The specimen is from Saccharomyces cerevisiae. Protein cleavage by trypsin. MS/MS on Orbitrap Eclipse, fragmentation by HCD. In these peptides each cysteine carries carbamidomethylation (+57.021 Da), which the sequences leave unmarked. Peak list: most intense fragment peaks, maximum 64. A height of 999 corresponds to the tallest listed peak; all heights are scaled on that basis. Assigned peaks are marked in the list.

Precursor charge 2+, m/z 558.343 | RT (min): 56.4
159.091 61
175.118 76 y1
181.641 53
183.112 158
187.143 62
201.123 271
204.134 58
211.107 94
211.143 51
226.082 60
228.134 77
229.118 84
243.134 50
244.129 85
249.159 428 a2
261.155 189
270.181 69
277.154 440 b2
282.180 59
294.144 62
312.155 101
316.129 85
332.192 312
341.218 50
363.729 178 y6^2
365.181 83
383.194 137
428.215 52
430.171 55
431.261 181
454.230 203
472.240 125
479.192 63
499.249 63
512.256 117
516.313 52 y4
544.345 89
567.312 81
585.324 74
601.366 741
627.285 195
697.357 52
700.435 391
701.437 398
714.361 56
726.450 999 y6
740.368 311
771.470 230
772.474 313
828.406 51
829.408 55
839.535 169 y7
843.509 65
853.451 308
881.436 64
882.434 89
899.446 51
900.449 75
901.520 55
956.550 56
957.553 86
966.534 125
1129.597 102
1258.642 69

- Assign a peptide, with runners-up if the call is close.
  1. LYIPLEVIR | fairly high

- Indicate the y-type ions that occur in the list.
  y1, y4, y6 and y7.

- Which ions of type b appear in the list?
  b2.

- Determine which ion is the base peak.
  At m/z 726.450 the ion is y6, which denotes the last 6 residues (PLEVIR), charge 1+.

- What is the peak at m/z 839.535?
  m/z 839.535 corresponds to y7, i.e. the last 7 residues (IPLEVIR), charge 1+.